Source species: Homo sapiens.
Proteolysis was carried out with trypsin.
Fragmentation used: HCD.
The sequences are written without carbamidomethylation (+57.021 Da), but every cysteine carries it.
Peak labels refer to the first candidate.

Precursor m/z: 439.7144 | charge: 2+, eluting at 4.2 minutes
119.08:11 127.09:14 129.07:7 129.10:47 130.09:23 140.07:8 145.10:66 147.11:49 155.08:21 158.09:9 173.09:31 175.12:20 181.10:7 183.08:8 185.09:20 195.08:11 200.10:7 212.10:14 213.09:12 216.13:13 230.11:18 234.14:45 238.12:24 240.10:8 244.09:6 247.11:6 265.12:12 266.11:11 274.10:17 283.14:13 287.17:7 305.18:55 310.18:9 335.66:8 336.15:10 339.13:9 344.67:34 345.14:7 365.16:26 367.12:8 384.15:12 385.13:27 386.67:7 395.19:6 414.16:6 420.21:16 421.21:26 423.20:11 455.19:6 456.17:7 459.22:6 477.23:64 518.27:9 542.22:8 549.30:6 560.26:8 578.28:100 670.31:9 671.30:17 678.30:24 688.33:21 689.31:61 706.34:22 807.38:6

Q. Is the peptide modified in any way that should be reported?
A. None to report.

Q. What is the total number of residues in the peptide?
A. 9 amino acid residues.

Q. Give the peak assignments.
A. y(1) at 147.11 | y(2) at 234.14 | y(3) at 305.18 | y(4) at 420.21 | y(5) at 477.23 | y(6) at 578.28 | y(7) at 706.34 | y(8) at 807.38 | b(2) at 173.09 | b(5) at 459.22 | y(1)-18 at 129.10 | y(1)-17 at 130.09 | y(2)-18 at 216.13 | y(3)-18 at 287.17 | y(5)-18(2+) at 230.11 | y(6)-18 at 560.26 | y(7)-18 at 688.33 | y(7)-17 at 689.31 | y(7)-18(2+) at 344.67 | y(8)-18(2+) at 395.19 | b(2)-18 at 155.08 | b(3)-18 at 283.14 | a(2) at 145.10 | internal GDA at 244.09 | internal TGD at 274.10 | internal TGDA at 345.14

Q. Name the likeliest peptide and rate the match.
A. ATQTGDASK [very strong]

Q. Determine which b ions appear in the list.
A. b2 and b5.

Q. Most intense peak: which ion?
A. That peak, m/z 578.28, is y(6): the last 6 residues (TGDASK), charge 1+.

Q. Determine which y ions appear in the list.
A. y1, y2, y3, y4, y5, y6, y7 and y8.